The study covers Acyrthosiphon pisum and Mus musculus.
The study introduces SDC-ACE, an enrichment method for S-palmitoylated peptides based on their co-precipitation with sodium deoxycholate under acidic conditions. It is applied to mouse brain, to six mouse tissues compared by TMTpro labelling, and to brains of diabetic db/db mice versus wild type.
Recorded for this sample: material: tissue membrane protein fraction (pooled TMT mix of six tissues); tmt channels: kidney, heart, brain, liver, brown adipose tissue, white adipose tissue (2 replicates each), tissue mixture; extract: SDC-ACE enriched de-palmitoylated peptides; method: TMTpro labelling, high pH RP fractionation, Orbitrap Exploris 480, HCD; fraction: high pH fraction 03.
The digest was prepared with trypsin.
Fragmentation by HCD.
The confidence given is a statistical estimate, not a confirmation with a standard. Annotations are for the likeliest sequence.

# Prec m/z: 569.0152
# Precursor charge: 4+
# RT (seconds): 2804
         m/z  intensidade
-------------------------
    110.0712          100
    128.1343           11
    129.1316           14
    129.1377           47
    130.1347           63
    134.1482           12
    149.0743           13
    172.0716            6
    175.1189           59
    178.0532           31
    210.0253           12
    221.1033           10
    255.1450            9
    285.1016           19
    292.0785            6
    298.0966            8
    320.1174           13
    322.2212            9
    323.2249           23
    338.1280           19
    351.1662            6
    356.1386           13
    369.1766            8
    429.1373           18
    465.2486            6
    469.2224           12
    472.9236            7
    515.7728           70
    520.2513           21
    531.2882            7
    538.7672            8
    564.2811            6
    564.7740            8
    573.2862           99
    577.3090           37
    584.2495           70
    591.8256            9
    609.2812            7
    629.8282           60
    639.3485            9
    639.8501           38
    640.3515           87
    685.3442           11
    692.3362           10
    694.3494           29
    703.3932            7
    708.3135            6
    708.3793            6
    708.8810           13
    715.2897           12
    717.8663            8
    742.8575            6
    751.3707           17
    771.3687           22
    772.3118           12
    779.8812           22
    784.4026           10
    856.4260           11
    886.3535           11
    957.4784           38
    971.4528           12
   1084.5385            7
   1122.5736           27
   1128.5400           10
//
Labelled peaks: 175.1189 (y1 +R), 531.2882 (y4 +QID), 465.2486 (y7++ +QNR), 515.7728 (y8++ +T), 573.2862 (y9++ +D), 629.8282 (y10++ +I), 694.3494 (y11++ +E), 751.3707 (y12++ +N), 779.8812 (y13++ +G), 520.2513 (y13+++), 285.1016 (b2 +HM(ox)), 356.1386 (b3 +A), 469.2224 (b4 +L), 584.2495 (b5 +D), 715.2897 (b6 +M), 772.3118 (b7 +G), 886.3535 (b8 +N), 784.4026 (y6-NH3), 1128.5400 (y9-NH3), 564.2811 (y9-H2O++), 564.7740 (y9-NH3++), 685.3442 (y11-H2O++), 742.8575 (y12-NH3++), 771.3687 (y13-NH3++), 221.1033 (b2-CH4SO), 338.1280 (b3-H2O), 708.3135 (b7-CH4SO), 172.0716 (internal GN), 110.0712 (immonium H)
Best match: HM(ox)ALDMGNEIDTQNRQIDR, 0.99
Modifications: oxidation on M2 | Monoisotopic mass: 2272.0325 Da | Precursor mass error: -0.3 ppm | Matched intensity: 54% | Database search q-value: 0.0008 | Species: Mus musculus | Precursor neutral mass: 2272.032 Da | Order not shown by the fragments: H1-M2, Q13-R15, Q16-D18